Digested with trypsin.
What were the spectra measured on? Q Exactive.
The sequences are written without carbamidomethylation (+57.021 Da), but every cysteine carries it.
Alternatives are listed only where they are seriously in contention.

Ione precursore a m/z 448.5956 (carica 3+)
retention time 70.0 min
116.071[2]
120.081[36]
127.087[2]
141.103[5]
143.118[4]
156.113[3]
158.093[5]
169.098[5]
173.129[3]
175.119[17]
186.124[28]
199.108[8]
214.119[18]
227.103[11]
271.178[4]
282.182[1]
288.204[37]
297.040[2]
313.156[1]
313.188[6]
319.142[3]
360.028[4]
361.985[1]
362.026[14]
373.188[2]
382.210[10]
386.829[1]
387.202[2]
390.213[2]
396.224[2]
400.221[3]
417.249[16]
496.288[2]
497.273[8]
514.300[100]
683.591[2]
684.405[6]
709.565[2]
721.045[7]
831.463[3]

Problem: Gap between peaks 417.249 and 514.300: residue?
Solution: The two peaks differ by 97.051; this matches proline (P), residue mass 97.053.

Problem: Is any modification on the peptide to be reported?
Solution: No, there is none to report.

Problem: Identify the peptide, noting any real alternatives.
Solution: NVVSIFGIPELR (99%)

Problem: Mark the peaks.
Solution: 120.08 -> immonium F, 158.09 -> y1-NH3, 175.12 -> y1, 186.12 -> a2, 199.11 -> int PE-CO, 214.12 -> b2, 227.10 -> int PE, 271.18 -> y2-NH3, 288.20 -> y2, 313.19 -> b3, 382.21 -> b4-H2O, 400.22 -> b4, 417.25 -> y3, 496.29 -> y4-H2O, 497.27 -> y4-NH3, 514.30 -> y4, 684.41 -> y6

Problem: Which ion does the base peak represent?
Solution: Identity of m/z 514.300: y4 - the last 4 residues (PELR), charge 1+.

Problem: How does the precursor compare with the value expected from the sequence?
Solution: From the calculated m/z, 448.5942, an error of +3.0 ppm follows.